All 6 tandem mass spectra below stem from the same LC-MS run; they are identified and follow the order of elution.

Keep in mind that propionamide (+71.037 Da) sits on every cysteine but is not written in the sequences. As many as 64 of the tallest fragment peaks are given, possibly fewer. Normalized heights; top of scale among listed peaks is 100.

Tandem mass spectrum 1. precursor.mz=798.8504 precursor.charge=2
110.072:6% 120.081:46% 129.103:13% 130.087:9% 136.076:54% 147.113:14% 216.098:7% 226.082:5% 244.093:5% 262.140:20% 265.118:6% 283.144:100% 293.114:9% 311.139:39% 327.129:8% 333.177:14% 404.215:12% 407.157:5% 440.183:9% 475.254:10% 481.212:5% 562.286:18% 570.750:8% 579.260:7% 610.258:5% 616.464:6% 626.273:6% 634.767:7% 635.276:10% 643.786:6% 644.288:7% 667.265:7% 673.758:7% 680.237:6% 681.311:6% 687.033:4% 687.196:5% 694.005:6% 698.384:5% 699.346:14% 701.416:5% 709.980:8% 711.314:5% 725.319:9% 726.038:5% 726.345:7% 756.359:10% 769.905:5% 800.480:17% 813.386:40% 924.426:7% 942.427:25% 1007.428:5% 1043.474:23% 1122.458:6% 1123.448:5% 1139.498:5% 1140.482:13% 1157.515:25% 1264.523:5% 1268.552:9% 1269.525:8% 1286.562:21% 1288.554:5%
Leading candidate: FYENTEGGHSAAADK - 99%
Assignments:
110.072,immonium H
120.081,immonium F
129.103,y1-18
130.087,y1-17
136.076,immonium Y
147.113,y1
216.098,internal NT
226.082,internal EN-18
244.093,internal EN
262.140,y2
265.118,internal YE-28
283.144,a2
293.114,internal YE
311.139,b2
333.177,y3
404.215,y4
407.157,internal YEN
440.183,b3
475.254,y5
562.286,y6
570.750,y12-17^2
579.260,y12^2
635.276,y13-17^2
643.786,y13^2
644.288,y13^2 iso1
699.346,y7
725.319,y14^2
756.359,y8
813.386,y9
924.426,y10-18
942.427,y10
1043.474,y11
1122.458,b10
1157.515,y12
1264.523,b12
1268.552,y13-18
1269.525,y13-17
1286.562,y13

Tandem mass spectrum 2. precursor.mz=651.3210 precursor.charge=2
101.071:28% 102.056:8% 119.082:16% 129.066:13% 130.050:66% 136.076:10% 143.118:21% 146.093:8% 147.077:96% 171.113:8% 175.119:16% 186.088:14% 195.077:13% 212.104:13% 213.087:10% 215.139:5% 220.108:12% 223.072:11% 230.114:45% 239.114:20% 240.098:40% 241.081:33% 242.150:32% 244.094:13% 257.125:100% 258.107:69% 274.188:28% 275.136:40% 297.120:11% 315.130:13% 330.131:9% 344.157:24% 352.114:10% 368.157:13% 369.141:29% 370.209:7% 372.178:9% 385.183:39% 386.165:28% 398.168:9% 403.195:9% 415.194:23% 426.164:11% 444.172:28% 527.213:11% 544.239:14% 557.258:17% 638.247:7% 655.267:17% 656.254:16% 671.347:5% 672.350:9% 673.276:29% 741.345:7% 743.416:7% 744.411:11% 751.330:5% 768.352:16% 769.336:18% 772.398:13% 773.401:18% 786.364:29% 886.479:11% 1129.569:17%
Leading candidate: TQNAEEIIQQQ - 99%
Assignments:
101.071,immonium Q
102.056,immonium E
129.066,y1-18
130.050,y1-17
147.077,y1
186.088,internal NA
212.104,b2-18
213.087,b2-17
230.114,b2
242.150,internal IQ
257.125,y2-18
258.107,y2-17
275.136,y2
297.120,internal NAE-18
315.130,internal NAE
330.131,internal AEE
344.157,b3
370.209,internal IQQ
372.178,internal EEI
385.183,y3-18
386.165,y3-17
398.168,b4-17
403.195,y3
415.194,b4
444.172,internal NAEE
527.213,b5-17
544.239,b5
655.267,b6-18
656.254,b6-17
673.276,b6
768.352,b7-18
769.336,b7-17
786.364,b7

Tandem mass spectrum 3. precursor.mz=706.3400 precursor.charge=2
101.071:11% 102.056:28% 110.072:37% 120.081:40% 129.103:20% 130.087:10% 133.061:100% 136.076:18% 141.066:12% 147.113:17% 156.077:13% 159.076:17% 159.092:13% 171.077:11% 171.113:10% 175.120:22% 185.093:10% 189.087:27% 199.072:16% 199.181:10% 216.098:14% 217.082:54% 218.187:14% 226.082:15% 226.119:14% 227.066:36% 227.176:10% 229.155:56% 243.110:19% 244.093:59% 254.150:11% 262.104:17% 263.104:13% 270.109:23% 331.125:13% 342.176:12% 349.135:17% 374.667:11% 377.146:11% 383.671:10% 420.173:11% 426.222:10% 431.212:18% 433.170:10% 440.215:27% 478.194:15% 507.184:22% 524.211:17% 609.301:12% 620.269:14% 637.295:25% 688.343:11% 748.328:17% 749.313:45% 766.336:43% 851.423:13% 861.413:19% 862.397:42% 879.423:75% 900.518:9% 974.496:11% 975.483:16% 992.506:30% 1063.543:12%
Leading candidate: QEEHIELIASEN - 99%
Assignments:
101.071,a1
102.056,immonium E
110.072,immonium H
133.061,y1
141.066,internal AS-18
159.076,internal AS
189.087,internal SE-28
199.072,internal SE-18
199.181,internal LI-28
217.082,internal SE
227.176,internal LI
244.093,y2-18
262.104,y2
331.125,y3-18
349.135,y3
374.667,b6-18^2
383.671,b6^2
420.173,y4
431.212,b7-18^2
440.215,b7^2
507.184,b4-17
524.211,b4
609.301,a5
620.269,b5-17
637.295,b5
748.328,b6-18
749.313,b6-17
766.336,b6
851.423,a7
861.413,b7-18
862.397,b7-17
879.423,b7
974.496,b8-18
975.483,b8-17
992.506,b8
1063.543,b9

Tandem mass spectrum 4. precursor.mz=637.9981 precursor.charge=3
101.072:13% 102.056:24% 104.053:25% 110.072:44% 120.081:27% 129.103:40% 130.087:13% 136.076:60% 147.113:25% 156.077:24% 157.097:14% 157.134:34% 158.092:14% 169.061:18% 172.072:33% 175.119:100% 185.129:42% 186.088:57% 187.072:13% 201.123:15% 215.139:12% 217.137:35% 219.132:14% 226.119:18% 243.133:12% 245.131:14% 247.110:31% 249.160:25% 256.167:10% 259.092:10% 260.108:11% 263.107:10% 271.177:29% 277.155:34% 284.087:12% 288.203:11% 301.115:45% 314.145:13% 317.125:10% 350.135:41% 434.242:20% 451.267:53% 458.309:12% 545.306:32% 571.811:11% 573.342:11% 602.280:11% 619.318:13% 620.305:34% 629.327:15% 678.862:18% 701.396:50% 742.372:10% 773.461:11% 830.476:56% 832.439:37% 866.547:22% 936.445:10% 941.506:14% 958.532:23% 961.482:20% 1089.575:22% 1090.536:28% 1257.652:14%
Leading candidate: NGEVGVVDTTTNHALGSIK - 90%
Assignments:
102.056,immonium E
110.072,immonium H
129.103,y1-18
130.087,y1-17
147.113,y1
172.072,b2
284.087,b3-17
301.115,b3
571.811,y11^2
629.327,y12^2
678.862,y13^2
1257.652,y12

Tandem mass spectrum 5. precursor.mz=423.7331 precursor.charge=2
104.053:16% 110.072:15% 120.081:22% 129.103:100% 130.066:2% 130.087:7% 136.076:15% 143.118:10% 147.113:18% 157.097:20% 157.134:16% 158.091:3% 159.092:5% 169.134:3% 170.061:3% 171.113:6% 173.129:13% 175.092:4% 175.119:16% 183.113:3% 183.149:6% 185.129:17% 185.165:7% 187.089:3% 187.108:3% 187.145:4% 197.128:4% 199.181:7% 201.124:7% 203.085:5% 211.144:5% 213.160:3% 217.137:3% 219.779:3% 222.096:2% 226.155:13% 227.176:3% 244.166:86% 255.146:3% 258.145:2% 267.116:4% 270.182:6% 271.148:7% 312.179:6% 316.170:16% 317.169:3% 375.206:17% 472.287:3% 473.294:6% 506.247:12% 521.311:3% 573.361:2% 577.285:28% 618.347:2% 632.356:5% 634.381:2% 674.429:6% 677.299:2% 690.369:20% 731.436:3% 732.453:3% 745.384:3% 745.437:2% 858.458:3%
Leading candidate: GVLAMMPK - 99%
Assignments:
104.053,immonium M
129.103,a2
130.087,y1-17
147.113,y1
157.097,b2
157.134,internal LA-28
175.092,internal AM-28
185.129,internal LA
185.165,internal VL-28
203.085,internal AM
213.160,internal VL
226.155,y2-18
244.166,y2
270.182,b3
316.170,internal LAM
375.206,y3
506.247,y4
577.285,y5
690.369,y6

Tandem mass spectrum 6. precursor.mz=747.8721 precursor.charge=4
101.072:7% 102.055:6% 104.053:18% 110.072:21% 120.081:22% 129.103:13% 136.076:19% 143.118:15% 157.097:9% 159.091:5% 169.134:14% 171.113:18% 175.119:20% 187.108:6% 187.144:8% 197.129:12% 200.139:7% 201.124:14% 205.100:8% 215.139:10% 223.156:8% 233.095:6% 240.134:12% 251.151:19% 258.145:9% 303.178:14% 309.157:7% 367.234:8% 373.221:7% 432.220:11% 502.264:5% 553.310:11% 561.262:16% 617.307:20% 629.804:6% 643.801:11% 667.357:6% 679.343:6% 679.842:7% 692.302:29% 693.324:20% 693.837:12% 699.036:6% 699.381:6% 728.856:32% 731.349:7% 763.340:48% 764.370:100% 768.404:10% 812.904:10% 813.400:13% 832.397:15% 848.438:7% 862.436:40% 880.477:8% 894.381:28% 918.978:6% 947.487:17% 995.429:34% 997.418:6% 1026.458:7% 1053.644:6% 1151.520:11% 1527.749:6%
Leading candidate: HLEFFNTHPYVAAPVLGVTMAMEEQR at M+1 - 99%
Assignments:
101.072,immonium Q
102.055,immonium E
104.053,immonium M
110.072,immonium H
120.081,immonium F
129.103,internal GV-28
136.076,immonium Y
143.118,internal VA-28
157.097,internal GV
169.134,internal PV-28
171.113,internal VA
175.119,y1
197.129,internal PV
201.124,internal VT
205.100,internal TM-28
223.156,a2
233.095,internal TM
240.134,internal AAP
251.151,b2
258.145,internal GVT
303.178,y2
367.234,internal PVLG
432.220,y3
502.264,internal PYVAA
561.262,y4
643.801,b10^2
692.302,y5
728.856,b12^2
763.340,y6
764.370,b13^2
812.904,b14^2
813.400,b14^2 iso1
862.436,b15^2
894.381,y7
918.978,b16^2
947.487,b17^2
995.429,y8
1151.520,y10
1527.749,b13

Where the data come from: Digest: trypsin. Which instrument? Q Exactive.